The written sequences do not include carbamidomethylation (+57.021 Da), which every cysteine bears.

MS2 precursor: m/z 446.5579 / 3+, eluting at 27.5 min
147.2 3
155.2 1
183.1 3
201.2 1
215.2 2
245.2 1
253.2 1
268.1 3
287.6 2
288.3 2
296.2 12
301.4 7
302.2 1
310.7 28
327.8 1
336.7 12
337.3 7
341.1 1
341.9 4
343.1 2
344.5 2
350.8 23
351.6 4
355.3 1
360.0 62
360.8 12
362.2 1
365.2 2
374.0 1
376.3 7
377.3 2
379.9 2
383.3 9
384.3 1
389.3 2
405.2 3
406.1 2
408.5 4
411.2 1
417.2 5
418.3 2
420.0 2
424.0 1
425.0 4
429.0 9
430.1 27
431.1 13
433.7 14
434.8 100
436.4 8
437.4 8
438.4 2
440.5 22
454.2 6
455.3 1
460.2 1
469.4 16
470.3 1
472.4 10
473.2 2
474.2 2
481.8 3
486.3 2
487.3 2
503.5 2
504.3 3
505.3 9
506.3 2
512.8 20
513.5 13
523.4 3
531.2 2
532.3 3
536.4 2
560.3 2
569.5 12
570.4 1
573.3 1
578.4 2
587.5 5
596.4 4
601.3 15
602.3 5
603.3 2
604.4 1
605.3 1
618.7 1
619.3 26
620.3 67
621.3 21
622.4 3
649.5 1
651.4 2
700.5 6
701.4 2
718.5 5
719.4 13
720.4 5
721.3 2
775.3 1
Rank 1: EALSAFVDETQK 0.99
PTMs: none
Calculated mass: 1336.6511 Da
Error: +0.6 ppm
Share of listed intensity explained: 52%
Backbone bonds with an ion: 10 of 11
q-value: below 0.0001
From protein: Argininosuccinate synthase (argG, A0A1H0N1J3)
Taxon: Eubacterium limosum
Measured neutral mass: 1336.652 Da
Peak labels: y1 147.2 | y3 376.3 | y4 505.3 | y5 620.3 | y6 719.4 | y7^2+ 433.7 | y8^2+ 469.4 | y9^2+ 512.8 | y10^2+ 569.5 | b5 472.4 | b6 619.3 | b7 718.5 | b8^2+ 417.2 | b9^2+ 481.8 | b10^2+ 532.3 | b2-H2O 183.1 | b3-H2O 296.2 | b4-H2O 383.3 | b5-H2O 454.2 | b6-H2O 601.3 | b7-H2O^2+ 350.8 | b7^2+ or y6^2+ 360.0 | precursor-H2O^3+ 440.5 | y3 isotope 377.3 | b4-H2O isotope 384.3 | b5-H2O isotope 455.3 | b5 isotope 473.2 | y4 isotope 506.3 | y5 isotope 621.3 | y6 isotope 720.4

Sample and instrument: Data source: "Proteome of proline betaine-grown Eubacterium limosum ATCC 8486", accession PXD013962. Taxonomy: Eubacterium limosum. Experimental condition: strain: ATCC 8486; material: cells; medium: defined medium with 50 mM proline betaine; treatment: growth substrate proline betaine. Proteolysis: trypsin. Spectra from Orbitrap Fusion. Fragment masses are of low resolution, good to about 0.5 m/z.